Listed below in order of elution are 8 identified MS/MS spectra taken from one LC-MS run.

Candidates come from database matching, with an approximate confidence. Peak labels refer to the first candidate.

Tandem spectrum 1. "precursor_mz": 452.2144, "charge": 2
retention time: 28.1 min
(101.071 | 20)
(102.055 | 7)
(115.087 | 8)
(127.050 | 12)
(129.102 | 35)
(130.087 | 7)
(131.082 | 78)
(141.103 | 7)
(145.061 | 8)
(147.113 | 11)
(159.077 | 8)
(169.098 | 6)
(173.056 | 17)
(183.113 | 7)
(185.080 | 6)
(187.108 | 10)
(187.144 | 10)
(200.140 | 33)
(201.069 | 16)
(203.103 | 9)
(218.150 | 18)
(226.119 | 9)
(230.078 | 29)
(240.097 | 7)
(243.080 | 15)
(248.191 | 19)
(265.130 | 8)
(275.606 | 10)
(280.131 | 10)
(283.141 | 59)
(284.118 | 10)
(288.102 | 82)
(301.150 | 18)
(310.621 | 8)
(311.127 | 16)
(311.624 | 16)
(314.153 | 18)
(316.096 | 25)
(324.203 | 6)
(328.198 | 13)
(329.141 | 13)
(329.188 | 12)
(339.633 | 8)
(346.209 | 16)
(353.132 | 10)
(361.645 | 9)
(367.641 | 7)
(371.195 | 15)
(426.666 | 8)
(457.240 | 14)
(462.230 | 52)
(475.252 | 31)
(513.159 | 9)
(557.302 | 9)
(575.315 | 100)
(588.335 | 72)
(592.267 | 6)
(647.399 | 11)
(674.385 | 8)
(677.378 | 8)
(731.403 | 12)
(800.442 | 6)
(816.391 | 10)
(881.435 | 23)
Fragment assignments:
101.071: imm Q
102.055: imm E
129.102: y1-H2O
130.087: y1-NH3
147.113: y1
200.140: y2-H2O
218.150: y2
288.102: a2
316.096: b2
328.198: y3-H2O
346.209: y3
371.195: int(LEQ)
457.240: y4-H2O
475.252: y4
588.335: y5
816.391: y6
ID: SC[+125.0477]LEQAK (confidence 90%)
From protein: Deoxynucleotidyltransferase terminal-interacting protein 1 (DNTTIP1, Q9H147)
Residues: 120-126
Organism: Homo sapiens
Neutral mass: 902.414 Da

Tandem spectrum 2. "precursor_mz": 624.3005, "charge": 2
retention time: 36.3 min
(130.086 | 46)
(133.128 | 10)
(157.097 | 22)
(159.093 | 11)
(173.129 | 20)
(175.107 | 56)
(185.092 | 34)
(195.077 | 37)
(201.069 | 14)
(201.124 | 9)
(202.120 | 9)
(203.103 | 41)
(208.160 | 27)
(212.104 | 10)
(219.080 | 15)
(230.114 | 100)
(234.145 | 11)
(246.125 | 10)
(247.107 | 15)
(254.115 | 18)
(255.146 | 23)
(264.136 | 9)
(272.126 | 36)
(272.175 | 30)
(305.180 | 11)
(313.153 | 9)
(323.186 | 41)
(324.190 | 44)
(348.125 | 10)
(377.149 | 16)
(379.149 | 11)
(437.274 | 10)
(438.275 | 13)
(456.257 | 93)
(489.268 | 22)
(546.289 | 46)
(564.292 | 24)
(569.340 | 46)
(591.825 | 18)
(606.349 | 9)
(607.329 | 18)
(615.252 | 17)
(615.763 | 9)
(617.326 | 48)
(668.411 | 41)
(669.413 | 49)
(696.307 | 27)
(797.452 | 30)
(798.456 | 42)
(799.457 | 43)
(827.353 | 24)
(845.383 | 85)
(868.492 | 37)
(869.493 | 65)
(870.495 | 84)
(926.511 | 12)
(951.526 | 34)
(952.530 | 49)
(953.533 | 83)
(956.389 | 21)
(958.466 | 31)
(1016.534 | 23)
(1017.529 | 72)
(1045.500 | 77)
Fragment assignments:
130.086: y1-NH3
175.107: a2
185.092: b2-H2O
203.103: b2
234.145: y2
272.126: b3-H2O
305.180: y3
313.153: int(AGPS)
489.268: y5
546.289: y6
617.326: y7
845.383: y8
958.466: y9
1045.500: y10
ID: TTSLC[+125.0477]AGPSASK (confidence 90%)
From protein: Kanadaptin (SLC4A1AP, Q9BWU0)
Residues: 672-683
Organism: Homo sapiens
Neutral mass: 1246.586 Da
Apparently also in the isolation window: TQM[Oxidation]AEVLPSPR (2+, m/z 622.82): b2 230.114, b3 377.149, y4 456.257, y5 569.340, y6 668.411, y7 797.452, y8 868.492

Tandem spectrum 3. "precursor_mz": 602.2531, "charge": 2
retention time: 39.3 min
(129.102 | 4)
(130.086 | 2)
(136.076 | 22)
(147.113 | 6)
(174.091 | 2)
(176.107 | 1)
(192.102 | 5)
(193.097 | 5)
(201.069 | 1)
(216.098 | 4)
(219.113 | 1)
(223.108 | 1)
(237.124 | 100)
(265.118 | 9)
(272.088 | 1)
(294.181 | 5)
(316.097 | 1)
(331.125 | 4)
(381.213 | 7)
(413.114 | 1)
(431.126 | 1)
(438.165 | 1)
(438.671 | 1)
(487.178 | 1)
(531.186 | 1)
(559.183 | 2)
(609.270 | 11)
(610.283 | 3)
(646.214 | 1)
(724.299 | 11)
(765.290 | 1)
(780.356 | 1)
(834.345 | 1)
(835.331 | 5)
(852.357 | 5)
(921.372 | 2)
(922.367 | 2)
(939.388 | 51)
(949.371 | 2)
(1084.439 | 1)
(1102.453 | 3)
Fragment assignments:
129.102: y1-H2O
130.086: y1-NH3
136.076: imm Y
147.113: y1
216.098: int(SQ)
237.124: a2
265.118: b2
294.181: y2
316.097: int(C[+125.0477]S)
331.125: int(SQD)
381.213: y3
413.114: int(DC[+125.0477]S-H2O)
431.126: int(DC[+125.0477]S)
559.183: int(SQDC[+125.0477])
609.270: y4
724.299: y5
834.345: y6-H2O
835.331: y6-NH3
852.357: y6
921.372: y7-H2O
922.367: y7-NH3
939.388: y7
1084.439: y8-H2O
1102.453: y8
ID: TYSQDC[+125.0477]SFK (confidence 90%)
From protein: Protein polybromo-1 (PBRM1, Q86U86)
Residues: 946-954
Organism: Homo sapiens
Neutral mass: 1202.492 Da

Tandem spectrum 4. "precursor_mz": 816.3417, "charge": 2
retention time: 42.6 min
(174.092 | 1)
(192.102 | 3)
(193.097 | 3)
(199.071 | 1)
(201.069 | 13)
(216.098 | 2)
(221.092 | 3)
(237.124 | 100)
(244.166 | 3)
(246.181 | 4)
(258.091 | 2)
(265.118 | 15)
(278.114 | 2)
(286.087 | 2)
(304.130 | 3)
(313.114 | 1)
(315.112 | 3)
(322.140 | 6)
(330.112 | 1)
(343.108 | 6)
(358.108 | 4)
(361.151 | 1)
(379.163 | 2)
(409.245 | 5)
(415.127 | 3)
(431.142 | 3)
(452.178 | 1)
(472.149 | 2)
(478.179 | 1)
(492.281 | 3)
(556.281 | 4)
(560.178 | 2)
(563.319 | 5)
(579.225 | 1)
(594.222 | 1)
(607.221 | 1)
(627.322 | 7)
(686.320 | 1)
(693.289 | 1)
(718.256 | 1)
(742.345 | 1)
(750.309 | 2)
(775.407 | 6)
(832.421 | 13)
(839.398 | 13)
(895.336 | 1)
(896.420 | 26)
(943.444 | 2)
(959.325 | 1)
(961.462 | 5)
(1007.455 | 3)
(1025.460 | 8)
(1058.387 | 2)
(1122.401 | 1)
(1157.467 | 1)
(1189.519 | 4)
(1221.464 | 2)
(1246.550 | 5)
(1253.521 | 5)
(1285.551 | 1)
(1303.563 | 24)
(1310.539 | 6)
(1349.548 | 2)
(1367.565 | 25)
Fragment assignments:
193.097: int(YG-CO)
221.092: int(YG)
237.124: a2
246.181: y2
258.091: int(GC[+125.0477]-CO)
265.118: b2
278.114: int(YGG)
286.087: int(GC[+125.0477])
304.130: b3-H2O
322.140: b3
330.112: int(C[+125.0477]E-CO)
343.108: int(GGC[+125.0477])
358.108: int(C[+125.0477]E)
361.151: b4-H2O
379.163: b4
409.245: y3
415.127: int(GC[+125.0477]E)
472.149: int(GGC[+125.0477]E)
492.281: y4-CH4SO
556.281: y4
563.319: y5-CH4SO
579.225: a5
594.222: int(PDAM[+15.9949]Y)
607.221: b5
627.322: y5
693.289: int(PDAM[+15.9949]YV)
718.256: b6-H2O
742.345: y6
832.421: y8-CH4SO
839.398: y7
896.420: y8
961.462: y9-CH4SO
1007.455: y9-H2O
1025.460: y9
1058.387: b10-H2O
1189.519: y10-CH4SO
1246.550: y11-CH4SO
1253.521: y10
1303.563: y12-CH4SO
1310.539: y11
1349.548: y12-H2O
1367.565: y12
ID: TYGGC[+125.0477]EGPDAM[+15.9949]YVK (confidence 90%)
From protein: Elongin-C (ELOC, Q15369)
Residues: 7-20
Organism: Homo sapiens
Neutral mass: 1630.669 Da

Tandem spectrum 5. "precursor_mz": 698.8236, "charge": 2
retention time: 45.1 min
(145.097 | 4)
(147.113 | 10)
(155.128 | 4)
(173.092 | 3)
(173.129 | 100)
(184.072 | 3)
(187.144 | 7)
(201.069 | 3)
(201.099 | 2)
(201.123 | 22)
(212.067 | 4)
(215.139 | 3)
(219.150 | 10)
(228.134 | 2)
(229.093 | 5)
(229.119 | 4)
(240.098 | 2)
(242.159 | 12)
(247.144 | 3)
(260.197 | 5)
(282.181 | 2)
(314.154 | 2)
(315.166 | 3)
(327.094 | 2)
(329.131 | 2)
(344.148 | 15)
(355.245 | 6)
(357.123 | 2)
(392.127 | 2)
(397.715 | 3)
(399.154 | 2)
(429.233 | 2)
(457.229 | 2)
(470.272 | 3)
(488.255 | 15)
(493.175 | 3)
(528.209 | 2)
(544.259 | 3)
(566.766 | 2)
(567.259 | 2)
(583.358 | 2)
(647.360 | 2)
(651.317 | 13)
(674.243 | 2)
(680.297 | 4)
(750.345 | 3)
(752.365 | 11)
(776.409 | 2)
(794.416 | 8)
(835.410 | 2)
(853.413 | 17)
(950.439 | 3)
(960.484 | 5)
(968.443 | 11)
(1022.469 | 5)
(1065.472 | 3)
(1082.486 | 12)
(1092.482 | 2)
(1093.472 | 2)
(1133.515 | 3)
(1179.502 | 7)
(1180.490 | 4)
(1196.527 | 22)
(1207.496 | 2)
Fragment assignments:
147.113: y1
173.129: a2
201.099: int(NN-CO)
201.123: b2
228.134: int(IN)
229.093: int(NN)
260.197: y2
315.166: b3
392.127: int(YC[+125.0477])
488.255: y3
493.175: int(TYC[+125.0477])
651.317: y4
752.365: y5
835.410: y6-H2O
853.413: y6
950.439: y7-H2O
968.443: y7
1082.486: y8
1179.502: y9-NH3
1196.527: y9
ID: SINNDTTYC[+125.0477]IK (confidence 90%)
From protein: Endoribonuclease LACTB2 (LACTB2, Q53H82)
Residues: 92-102
Organism: Homo sapiens
Neutral mass: 1395.633 Da

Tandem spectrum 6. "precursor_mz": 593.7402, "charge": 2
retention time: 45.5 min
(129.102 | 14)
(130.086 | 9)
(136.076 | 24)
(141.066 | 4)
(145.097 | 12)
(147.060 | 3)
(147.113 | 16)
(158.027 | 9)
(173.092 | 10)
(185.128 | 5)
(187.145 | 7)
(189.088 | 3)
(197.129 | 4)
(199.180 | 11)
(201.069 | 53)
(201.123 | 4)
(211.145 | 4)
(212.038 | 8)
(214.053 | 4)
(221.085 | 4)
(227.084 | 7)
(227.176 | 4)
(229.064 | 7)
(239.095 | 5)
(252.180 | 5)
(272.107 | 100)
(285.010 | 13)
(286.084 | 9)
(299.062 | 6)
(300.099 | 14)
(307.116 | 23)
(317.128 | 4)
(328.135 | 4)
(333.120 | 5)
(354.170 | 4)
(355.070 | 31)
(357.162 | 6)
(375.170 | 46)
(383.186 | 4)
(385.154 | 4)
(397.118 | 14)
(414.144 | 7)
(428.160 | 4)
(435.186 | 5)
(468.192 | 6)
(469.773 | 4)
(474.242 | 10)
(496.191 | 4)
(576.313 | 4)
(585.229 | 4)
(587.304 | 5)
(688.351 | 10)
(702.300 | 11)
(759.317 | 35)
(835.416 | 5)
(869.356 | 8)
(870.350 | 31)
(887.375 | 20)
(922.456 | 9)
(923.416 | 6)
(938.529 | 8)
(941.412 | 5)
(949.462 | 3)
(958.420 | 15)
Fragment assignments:
129.102: y1-H2O
130.086: y1-NH3
147.113: y1
201.069: a1
272.107: a2
286.084: int(GC[+125.0477])
300.099: b2
328.135: int(C[+125.0477]V)
357.162: y2-H2O
375.170: y2
385.154: int(GC[+125.0477]V)
414.144: int(QGC[+125.0477])
428.160: b3
474.242: y3
585.229: precursor-NH3(2+)
702.300: y4
759.317: y5
870.350: y6-NH3
887.375: y6
958.420: y7
ID: C[+125.0477]AQGC[+125.0477]VC[+125.0477]K (confidence 90%)
Neutral mass: 1185.466 Da

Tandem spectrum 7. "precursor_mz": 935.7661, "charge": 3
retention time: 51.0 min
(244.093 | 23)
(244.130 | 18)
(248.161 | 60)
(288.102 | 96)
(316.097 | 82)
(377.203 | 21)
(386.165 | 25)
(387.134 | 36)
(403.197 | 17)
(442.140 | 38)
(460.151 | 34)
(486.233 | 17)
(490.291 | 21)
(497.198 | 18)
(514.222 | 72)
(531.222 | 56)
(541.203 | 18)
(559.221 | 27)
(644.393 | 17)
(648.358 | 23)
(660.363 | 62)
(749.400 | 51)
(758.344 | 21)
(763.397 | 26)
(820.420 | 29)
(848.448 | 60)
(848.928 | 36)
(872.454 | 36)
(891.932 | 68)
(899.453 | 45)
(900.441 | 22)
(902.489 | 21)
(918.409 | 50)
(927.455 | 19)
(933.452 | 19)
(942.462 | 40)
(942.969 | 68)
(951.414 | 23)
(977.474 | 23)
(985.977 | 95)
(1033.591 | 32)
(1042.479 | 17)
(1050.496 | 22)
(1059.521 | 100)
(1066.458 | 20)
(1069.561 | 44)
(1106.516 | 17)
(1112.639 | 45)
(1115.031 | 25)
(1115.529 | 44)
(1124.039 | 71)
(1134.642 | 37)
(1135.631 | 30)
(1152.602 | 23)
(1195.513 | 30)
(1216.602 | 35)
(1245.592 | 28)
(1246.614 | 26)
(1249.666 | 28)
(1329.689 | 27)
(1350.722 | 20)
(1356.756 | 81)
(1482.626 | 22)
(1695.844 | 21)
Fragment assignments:
244.130: int(SGV)
248.161: y2
288.102: a2
316.097: b2
377.203: y3
442.140: b4-H2O
460.151: b4
490.291: y4
531.222: a5
541.203: b5-H2O
559.221: b5
648.358: y6
749.400: y7
891.932: y18(2+)
933.452: y19-H2O(2+)
942.462: y19(2+)
942.969: y19(2+) isotope
977.474: y20-NH3(2+)
985.977: y20(2+)
1033.591: y10
1050.496: y21-H2O(2+)
1059.521: y21(2+)
1115.031: y22-H2O(2+)
1115.529: y22-NH3(2+)
1124.039: y22(2+)
1134.642: y11
1245.592: y25(2+)
1249.666: y12
1350.722: y13
1695.844: y17
ID: SC[+125.0477]SGVEFSTSGSSNTDTGKVTGTLETK (confidence 90%)
From protein: Non-selective voltage-gated ion channel VDAC2 (VDAC2, P45880)
Residues: 46-72
Organism: Homo sapiens
Neutral mass: 2804.276 Da

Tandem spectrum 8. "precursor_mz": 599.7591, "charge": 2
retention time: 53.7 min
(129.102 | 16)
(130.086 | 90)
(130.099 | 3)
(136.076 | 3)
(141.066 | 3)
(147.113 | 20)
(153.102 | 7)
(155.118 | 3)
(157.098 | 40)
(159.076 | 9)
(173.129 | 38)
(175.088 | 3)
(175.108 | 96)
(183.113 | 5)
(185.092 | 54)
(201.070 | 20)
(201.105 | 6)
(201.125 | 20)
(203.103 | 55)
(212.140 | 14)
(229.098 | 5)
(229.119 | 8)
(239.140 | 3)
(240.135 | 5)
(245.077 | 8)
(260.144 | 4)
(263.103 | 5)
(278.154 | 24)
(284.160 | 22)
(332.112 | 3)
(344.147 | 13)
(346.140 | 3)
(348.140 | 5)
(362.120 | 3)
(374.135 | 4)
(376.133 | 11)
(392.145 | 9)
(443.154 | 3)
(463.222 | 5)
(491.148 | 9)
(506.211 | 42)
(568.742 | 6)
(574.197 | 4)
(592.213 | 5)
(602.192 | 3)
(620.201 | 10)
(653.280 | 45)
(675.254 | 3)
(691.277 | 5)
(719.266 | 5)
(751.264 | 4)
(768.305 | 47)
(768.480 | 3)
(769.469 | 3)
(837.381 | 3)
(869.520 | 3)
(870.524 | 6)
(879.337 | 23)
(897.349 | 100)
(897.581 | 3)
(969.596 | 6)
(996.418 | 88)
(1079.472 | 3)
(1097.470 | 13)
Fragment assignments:
129.102: y1-H2O
130.086: y1-NH3
147.113: y1
173.129: int(TV-CO)
175.108: a2
183.113: int(TV-H2O)
185.092: b2-H2O
201.125: int(TV)
203.103: b2
229.119: int(VE)
245.077: int(ED)
260.144: y2-H2O
263.103: int(DF)
278.154: y2
284.160: b3-H2O
344.147: int(VED)
348.140: int(FC[+125.0477]-CO)
374.135: int(EDF-H2O)
376.133: int(FC[+125.0477])
392.145: int(EDF)
506.211: y3
620.201: int(EDFC[+125.0477])
653.280: y4
768.305: y5
879.337: y6-H2O
897.349: y6
996.418: y7
1097.470: y8
ID: TTVEDFC[+125.0477]MK (confidence 90%)
From protein: Developmentally-regulated GTP-binding protein 1 (DRG1, Q9Y295)
Residues: 316-324
Organism: Homo sapiens
Neutral mass: 1197.504 Da

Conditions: The sample material stems from Homo sapiens. Recorded for this sample: strain: HAP1; material: cells; dose: 5 µM; time: 4 hours; extract: diGly (ubiquitin remnant) peptide enrichment. The proteins underwent trypsin digestion. Measured on Q Exactive Plus (HCD).